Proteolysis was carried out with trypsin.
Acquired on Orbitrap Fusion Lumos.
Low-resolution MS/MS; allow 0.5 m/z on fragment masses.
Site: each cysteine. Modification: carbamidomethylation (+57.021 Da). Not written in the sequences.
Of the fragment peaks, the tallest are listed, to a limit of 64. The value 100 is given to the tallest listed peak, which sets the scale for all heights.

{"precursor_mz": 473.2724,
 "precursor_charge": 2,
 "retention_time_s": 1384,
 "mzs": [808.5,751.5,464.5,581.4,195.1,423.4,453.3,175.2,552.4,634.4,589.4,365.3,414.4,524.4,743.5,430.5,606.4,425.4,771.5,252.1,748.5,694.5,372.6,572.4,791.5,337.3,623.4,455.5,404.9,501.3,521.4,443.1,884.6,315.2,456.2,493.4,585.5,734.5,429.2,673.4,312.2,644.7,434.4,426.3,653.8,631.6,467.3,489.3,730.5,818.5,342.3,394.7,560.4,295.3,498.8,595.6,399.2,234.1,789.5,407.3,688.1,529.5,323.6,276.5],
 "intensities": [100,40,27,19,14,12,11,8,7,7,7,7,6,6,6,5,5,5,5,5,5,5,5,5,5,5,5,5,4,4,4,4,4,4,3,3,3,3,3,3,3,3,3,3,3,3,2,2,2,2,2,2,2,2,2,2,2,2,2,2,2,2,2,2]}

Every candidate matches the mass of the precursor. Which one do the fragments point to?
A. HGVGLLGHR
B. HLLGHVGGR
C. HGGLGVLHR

Answer: C (HGGLGVLHR).

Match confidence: 99%
Annotation: 175.2 y1 | 195.1 b2 | 234.1 b3-H2O | 252.1 b3 | 312.2 y2 | 337.3 a4 | 365.3 b4 | 407.3 y3-H2O | 425.4 y3 | 464.5 p-H2O^2+ | 521.4 b6 | 524.4 y4 | 581.4 y5 | 606.4 a7 | 634.4 b7 | 694.5 y6 | 734.5 y7-NH3 | 751.5 y7 | 771.5 b8 | 791.5 y8-NH3 | 808.5 y8